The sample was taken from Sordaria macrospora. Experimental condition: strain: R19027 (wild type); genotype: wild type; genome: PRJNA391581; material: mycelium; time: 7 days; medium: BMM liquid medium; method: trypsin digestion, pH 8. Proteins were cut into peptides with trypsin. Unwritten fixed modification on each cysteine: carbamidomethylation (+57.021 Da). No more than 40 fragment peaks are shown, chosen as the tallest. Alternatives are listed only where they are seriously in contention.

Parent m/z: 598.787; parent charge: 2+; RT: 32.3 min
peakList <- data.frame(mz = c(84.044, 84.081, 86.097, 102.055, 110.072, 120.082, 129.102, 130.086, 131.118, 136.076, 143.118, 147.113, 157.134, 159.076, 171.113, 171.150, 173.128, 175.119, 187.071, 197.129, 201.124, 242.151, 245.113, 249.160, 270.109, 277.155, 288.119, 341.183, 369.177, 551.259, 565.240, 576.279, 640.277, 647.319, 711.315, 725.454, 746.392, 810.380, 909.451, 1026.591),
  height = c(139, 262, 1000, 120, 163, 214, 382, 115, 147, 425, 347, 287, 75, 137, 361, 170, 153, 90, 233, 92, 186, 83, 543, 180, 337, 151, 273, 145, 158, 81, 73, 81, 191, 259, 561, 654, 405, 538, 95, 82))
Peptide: GETVVAM[+15.9949]ASMGK
Assignment confidence: weak
Other contenders: GETVVAMASM[+15.9949]GK (weak)
The peaks do not settle the modification site.
Organism: Sordaria macrospora
Annotation (first sequence): E-H2O immonium 84.044 | K-NH3 immonium 84.081 | E immonium 102.055 | y1-H2O+ 129.102 | y1-NH3+ 130.086 | y1+ 147.113 | a2+ 159.076 | b2+ 187.071 | b3-H2O+ 270.109 | b3+ 288.119 | b4-H2O+ 369.177 | y6-CH4SO+ 576.279 | y6+ 640.277 | y7-CH4SO+ 647.319 | y7+ 711.315 | y8+ 810.380 | y9+ 909.451